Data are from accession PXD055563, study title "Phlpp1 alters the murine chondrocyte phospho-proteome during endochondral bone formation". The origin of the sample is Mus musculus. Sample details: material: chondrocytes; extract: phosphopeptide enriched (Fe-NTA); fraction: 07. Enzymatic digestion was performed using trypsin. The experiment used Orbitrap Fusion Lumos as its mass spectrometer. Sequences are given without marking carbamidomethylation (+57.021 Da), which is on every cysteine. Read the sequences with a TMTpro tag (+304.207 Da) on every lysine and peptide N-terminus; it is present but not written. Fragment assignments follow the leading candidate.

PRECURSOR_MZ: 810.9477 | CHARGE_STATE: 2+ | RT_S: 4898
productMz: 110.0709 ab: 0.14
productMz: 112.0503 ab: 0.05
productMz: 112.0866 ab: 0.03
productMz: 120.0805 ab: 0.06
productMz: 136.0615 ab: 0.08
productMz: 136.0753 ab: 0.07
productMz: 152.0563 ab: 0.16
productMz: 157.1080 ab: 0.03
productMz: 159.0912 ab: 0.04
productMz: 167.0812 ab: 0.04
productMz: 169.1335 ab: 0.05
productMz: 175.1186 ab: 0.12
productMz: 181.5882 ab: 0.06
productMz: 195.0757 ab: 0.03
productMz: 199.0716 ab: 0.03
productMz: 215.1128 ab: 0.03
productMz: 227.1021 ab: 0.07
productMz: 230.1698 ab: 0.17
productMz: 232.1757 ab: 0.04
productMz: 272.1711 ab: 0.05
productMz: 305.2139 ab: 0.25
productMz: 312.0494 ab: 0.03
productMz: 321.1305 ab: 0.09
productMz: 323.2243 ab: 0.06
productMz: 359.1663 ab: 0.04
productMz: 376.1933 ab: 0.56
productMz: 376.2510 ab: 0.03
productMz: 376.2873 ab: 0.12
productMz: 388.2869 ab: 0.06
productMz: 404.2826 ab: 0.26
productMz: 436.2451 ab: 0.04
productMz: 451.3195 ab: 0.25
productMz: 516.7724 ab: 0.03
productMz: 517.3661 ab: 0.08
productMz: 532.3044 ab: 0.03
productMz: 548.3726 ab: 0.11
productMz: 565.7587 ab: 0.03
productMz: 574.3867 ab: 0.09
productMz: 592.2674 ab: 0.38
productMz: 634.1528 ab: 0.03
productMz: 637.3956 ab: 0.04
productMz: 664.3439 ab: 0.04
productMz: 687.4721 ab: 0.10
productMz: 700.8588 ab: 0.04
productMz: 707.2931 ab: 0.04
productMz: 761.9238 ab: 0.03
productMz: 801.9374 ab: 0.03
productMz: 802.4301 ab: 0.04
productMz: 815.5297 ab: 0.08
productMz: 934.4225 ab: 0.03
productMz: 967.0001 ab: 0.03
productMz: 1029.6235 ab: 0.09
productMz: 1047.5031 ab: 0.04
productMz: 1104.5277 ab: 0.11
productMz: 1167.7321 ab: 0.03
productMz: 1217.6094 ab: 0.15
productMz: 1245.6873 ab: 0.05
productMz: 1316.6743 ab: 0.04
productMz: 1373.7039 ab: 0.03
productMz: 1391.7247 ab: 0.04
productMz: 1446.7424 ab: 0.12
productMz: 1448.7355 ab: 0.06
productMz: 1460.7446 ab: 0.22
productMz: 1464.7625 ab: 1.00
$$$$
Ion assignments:
112.0866  imm R-NH3
157.1080  y1-H2O
175.1186  y1
215.1128  y2-NH3
305.2139  cleaved tag
359.1663  y4-NH3
376.1933  y4
376.2873  a1
404.2826  b1
517.3661  b2
574.3867  b3
592.2674  y6
687.4721  b4
707.2931  y7
801.9374  p-H2O 2+
802.4301  p-NH3 2+
815.5297  b5
934.4225  y9
1029.6235  b7
1047.5031  y10
1104.5277  y11
1217.6094  y12
1245.6873  b9
What it could be:
1) VLGIQVDTDGSGR	99%
Molecular formula: C62[13C]7H118N18[15N]2O24; Calculated mass: 1619.8803 Da; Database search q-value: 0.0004; From protein: DNA replication licensing factor MCM5 (Mcm5, P49718); Neutral mass: 1619.881 Da; Order not shown by the fragments: T8-D9, G10-G12